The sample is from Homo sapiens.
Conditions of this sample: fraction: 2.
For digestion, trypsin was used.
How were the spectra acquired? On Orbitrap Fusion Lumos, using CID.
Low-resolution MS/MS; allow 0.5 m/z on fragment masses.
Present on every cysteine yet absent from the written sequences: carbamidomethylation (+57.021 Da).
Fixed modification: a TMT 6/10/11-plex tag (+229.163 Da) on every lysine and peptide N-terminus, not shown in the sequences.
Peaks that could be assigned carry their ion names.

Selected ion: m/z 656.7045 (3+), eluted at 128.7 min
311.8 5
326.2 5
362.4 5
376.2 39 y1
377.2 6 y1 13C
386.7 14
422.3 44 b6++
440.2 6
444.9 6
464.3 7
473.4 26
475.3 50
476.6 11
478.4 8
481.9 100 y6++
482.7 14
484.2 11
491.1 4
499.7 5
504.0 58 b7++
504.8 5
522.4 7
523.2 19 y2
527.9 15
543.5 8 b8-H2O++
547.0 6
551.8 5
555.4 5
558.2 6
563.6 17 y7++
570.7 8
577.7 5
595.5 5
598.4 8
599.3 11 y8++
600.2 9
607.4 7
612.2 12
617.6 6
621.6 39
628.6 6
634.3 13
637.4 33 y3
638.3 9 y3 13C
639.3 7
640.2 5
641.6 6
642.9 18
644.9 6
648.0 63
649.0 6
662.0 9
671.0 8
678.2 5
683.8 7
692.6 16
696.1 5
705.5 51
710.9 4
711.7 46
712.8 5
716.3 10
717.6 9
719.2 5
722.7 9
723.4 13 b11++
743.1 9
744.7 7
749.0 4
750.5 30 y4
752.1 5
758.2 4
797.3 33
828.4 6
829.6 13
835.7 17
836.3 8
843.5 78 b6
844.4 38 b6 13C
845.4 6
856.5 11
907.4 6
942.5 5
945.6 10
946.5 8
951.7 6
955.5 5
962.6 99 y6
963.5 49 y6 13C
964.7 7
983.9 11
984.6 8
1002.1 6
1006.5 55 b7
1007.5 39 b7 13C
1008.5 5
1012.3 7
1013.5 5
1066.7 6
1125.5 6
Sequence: SGVWLAYPDINFK - secure, 99%
Elemental formula: C89[13C]8H144N18[15N]2O23 | Theoretical neutral mass: 1967.0922 Da | Explained intensity: 46% | Backbone bonds with an ion: 7 of 12 | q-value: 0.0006 | Precursor neutral mass: 1967.092 Da | Residues whose order the peaks leave open: S1-L5, P8-D9